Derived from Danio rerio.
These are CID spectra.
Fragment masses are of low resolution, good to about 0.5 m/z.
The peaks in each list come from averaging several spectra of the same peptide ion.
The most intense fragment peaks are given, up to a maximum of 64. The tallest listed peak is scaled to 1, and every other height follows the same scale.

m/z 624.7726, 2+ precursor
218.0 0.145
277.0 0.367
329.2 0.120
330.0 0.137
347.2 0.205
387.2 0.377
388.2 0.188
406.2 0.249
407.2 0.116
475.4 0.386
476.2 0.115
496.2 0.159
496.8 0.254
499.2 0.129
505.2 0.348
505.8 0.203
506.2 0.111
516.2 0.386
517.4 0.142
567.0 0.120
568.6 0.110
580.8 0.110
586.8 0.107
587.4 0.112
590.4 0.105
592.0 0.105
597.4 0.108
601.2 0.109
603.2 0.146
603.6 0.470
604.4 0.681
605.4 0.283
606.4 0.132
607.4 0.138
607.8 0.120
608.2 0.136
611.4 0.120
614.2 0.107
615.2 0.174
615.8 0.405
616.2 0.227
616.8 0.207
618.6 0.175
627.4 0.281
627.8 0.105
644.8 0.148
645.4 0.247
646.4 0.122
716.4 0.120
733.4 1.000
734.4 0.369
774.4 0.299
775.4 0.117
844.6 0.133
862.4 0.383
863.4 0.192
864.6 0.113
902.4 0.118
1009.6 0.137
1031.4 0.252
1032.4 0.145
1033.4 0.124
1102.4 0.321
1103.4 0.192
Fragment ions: 347.2 (y3 +EAK), 475.4 (y4 +Q), 604.4 (y5 +E), 733.4 (y6 +E), 862.4 (y7 +E), 1009.6 (y8 +F), 505.2 (y8++), 387.2 (b3 +E(pyro)QF), 516.2 (b4 +E), 645.4 (b5 +E), 774.4 (b6 +E), 902.4 (b7 +Q), 1031.4 (b8 +E), 1102.4 (b9 +A), 329.2 (y3-H2O), 499.2 (b4-NH3), 615.8 (precursor-H2O++), 476.2 (y4 isotope), 605.4 (y5 isotope), 646.4 (b5 isotope), 734.4 (y6 isotope), 775.4 (b6 isotope), 863.4 (y7 isotope), 1032.4 (b8 isotope), 1103.4 (b9 isotope)
Candidate: E(pyro)QFEEEQEAK - 0.99
Calculated mass: 1247.5306 Da | Matched intensity: 54% | Backbone bonds with an ion: 8 of 9 | Residues whose order the peaks leave open: E1-Q2